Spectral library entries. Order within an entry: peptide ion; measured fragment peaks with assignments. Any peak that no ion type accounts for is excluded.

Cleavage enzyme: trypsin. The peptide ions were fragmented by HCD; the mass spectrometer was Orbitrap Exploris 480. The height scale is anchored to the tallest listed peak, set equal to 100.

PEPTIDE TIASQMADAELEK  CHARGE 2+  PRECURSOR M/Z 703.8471
- [101.071, 12] "Q immonium"
- [129.102, 12] "y1-H2O"
- [147.113, 5] "y1"
- [159.076, 4] "internal AS"
- [187.144, 100] "a2"
- [215.139, 42] "b2"
- [216.098, 4] "internal SQ"
- [258.143, 3] "y2-H2O"
- [269.124, 3] "internal ASQ-H2O"
- [276.155, 3] "y2"
- [286.176, 11] "b3"
- [287.134, 4] "internal ASQ"
- [389.239, 5] "y3"
- [508.740, 3] "y9-H2O 2+"
- [518.278, 4] "y4"
- [589.319, 8] "y5"
- [775.382, 19] "y7"
- [906.427, 28] "y8"
- [1017.456, 5] "y9-NH3"
- [1034.481, 8] "y9"
- [1121.513, 19] "y10"
- [1174.547, 3] "y11-H2O"
- [1192.550, 40] "y11"
Reliability: very high, 99%